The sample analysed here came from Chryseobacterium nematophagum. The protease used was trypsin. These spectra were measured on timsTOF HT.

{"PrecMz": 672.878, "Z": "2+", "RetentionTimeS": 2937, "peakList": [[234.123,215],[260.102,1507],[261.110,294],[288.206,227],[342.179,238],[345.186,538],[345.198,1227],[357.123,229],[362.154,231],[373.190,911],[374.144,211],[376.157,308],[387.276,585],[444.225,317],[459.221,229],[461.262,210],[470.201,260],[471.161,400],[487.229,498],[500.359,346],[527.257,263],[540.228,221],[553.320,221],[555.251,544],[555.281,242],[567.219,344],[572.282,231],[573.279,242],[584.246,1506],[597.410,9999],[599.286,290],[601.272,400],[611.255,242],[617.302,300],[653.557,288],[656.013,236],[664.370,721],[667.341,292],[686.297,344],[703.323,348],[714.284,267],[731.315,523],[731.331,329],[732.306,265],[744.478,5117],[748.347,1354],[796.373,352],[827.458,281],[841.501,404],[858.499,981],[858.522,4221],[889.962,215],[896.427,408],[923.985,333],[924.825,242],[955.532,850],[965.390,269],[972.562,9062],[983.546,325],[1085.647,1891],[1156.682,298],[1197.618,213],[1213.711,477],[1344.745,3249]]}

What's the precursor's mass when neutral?
Taking the proton mass 1.00728 off the m/z and then multiplying by 2 gives 1343.741 Da.

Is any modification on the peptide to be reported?
Negative.

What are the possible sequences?
MGAINNFPIVLR
Probability correct: 99%

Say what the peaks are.
288.21 is y2+; 387.28 is y3+; 500.36 is y4+; 597.41 is y5+; 744.48 is y6+; 858.52 is y7+; 972.56 is y8+; 1085.65 is y9+; 1156.68 is y10+; 1213.71 is y11+; 260.10 is b3+; 373.19 is b4+; 487.23 is b5+; 601.27 is b6+; 748.35 is b7+; 841.50 is y7-NH3+; 955.53 is y8-NH3+; 470.20 is b5-NH3+; 584.25 is b6-NH3+; 731.32 is b7-NH3+; 345.20 is a4+; 573.28 is a6+; 664.37 is parent-NH3++; 1344.75 is parent+; 342.18 is internal INN